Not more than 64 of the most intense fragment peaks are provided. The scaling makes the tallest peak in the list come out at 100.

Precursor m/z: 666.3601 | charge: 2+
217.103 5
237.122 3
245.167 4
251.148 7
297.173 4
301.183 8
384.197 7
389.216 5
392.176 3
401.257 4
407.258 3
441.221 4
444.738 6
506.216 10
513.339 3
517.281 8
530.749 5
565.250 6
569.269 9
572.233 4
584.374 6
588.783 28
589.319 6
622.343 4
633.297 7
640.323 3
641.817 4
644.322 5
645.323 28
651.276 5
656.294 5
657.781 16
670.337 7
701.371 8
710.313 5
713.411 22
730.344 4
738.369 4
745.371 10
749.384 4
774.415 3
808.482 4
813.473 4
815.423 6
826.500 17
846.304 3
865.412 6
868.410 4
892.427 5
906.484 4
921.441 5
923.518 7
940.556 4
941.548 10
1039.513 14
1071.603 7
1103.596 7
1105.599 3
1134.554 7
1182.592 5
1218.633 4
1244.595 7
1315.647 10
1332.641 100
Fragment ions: y7 at 713.411, y8 at 826.500, b4 at 506.216, y3 at 301.183, y9-NH3 at 923.518, y10 at 1103.596, y6 at 584.374, y8-H2O at 808.482, y11 at 1218.633, y9 at 940.556, b6-H2O at 730.344, y5 at 513.339, b3 at 392.176
ID: LDYNLEALVGPK
P(correct): 99%
Mods: none
Elemental formula: C61H98N14O19
Precursor error: -5.7 ppm
Matched intensity: 18%
Backbone bonds with an ion: 8 of 11
Source protein: U-box domain-containing protein (PDIGIT_LOCUS11780, A0A9W4UMZ0)
Species: Periconia digitata
Neutral mass: 1330.706 Da
Cleavage: one end was not made by the enzyme

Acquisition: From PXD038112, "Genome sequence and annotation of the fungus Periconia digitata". Origin (species): Periconia digitata. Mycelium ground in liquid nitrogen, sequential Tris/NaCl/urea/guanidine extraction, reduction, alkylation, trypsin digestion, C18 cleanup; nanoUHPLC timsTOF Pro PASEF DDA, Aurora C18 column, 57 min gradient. Recorded for this sample: strain: Y3 (CNCM I-4278); material: mycelium. The digestion used trypsin. The data come from timsTOF Pro.